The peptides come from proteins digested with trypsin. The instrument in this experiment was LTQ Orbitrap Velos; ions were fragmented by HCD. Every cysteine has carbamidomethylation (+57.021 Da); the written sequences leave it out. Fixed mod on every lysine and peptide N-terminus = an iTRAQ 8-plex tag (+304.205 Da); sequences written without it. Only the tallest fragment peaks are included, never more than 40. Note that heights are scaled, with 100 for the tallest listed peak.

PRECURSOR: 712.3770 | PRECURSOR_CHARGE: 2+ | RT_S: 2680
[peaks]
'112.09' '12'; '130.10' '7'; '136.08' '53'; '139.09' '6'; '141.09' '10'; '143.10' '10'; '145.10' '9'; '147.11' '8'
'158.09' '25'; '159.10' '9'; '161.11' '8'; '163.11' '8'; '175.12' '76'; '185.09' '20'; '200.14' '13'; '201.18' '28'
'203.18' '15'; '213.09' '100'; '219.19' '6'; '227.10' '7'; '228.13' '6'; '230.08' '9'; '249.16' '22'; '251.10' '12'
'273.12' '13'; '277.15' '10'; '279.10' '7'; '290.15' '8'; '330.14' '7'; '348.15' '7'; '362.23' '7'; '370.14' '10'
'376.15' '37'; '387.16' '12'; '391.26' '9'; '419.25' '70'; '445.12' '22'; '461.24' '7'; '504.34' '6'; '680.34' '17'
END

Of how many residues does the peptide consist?
A total of 9 residues.

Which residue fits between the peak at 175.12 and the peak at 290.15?
That is a gap of 115.03, so it matches aspartate (D) (residue mass 115.03).

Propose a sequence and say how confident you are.
NIPDYLNDR (99%)

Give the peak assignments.
112.09 Imm-R-NH3 | 136.08 Imm-Y | 158.09 y1-NH3 | 175.12 y1 | 273.12 y2-NH3 | 290.15 y2 | 376.15 internal PDY | 387.16 y3-NH3 | 391.26 a1 | 419.25 b1 | 504.34 a2 | 680.34 y5

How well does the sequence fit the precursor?
Computed m/z 712.3778, giving -1.1 ppm error.

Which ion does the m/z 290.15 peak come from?
Identity of m/z 290.15: y2 - the last 2 residues (DR), charge 1+.

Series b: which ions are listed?
b1.

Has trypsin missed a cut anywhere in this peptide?
None were missed.